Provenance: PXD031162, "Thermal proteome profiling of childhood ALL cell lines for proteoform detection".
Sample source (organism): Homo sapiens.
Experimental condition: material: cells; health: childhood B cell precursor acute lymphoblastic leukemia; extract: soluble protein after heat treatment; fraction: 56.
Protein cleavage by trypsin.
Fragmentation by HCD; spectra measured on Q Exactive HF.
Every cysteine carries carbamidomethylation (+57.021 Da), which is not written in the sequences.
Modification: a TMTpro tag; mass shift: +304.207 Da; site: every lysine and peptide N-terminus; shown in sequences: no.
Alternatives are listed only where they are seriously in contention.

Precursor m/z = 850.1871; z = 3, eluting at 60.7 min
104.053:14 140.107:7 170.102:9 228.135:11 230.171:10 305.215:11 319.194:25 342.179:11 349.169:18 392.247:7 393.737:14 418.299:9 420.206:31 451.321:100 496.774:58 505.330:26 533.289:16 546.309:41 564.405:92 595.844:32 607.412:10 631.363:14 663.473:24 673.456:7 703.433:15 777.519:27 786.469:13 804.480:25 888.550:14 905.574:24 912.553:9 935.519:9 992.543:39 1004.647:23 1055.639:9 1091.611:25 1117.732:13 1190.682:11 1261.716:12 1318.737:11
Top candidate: SLPTTMGVVAGILVQNVLK [0.99]
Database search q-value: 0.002; Protein match: Ubiquitin-like modifier-activating enzyme 5 (UBA5, Q9GZZ9); Residues: 253-271; Taxon: Homo sapiens; Observed mass: 2547.539 Da; Residues whose order the peaks leave open: P3-T4
Matched peaks:
| m/z | ion |
|---|---|
| 451.321 | y1 |
| 564.405 | y2 |
| 992.543 | b7 |
| 777.519 | y4 |
| 505.330 | b2 |
| 804.480 | b5 |
| 1091.611 | b8 |
| 663.473 | y3 |
| 905.574 | y5 |
| 1004.647 | y6 |
| 703.433 | b4 |
| 888.550 | y5-NH3 |
| 104.053 | Imm-M |
| 1117.732 | y7 |
| 786.469 | b5-H2O |
| 1261.716 | b10 |
| 228.135 | internal VQ |
| 1318.737 | b11 |
| 305.215 | cleaved tag |
| 342.179 | internal VQN |
| 1190.682 | b9 |
| 935.519 | b6 |
| 392.247 | b1 |